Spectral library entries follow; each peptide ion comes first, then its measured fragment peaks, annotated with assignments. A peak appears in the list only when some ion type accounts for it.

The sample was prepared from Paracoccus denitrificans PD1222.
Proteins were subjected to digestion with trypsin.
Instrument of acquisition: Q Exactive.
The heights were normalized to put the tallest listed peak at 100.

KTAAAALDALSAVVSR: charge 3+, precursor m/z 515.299
131.082 : 8 <int(SA-28)>
143.118 : 5 <int(AV-28)>
157.134 : 8 <int(AL-28)>
159.077 : 9 <int(SA)>
171.113 : 5 <int(AV)>
173.129 : 54 <int(LS-28)>
175.119 : 29 <y(1)>
183.113 : 5 <int(LS-18)>
185.129 : 6 <int(AL)>
187.071 : 4 <int(DA)>
201.124 : 32 <int(LS)>
214.119 : 6 <int(AAA)>
229.117 : 7 <int(LD)>
245.125 : 10 <y(2)-17>
258.145 : 10 <int(SAV)>
262.151 : 12 <y(2)>
300.157 : 8 <int(ALD)>
361.220 : 34 <y(3)>
371.707 : 5 <b(8)^2>
372.224 : 7 <b(4)>
443.264 : 11 <b(5)>
460.288 : 42 <y(4)>
531.326 : 54 <y(5)>
618.358 : 100 <y(6)>
627.384 : 13 <b(7)>
713.428 : 5 <y(7)-18>
731.441 : 17 <y(7)>
742.410 : 38 <b(8)>
785.452 : 5 <y(8)-17>
795.433 : 5 <b(9)-18>
802.474 : 5 <y(8)>
813.447 : 44 <b(9)>
917.505 : 7 <y(9)>
Probability correct: 0.99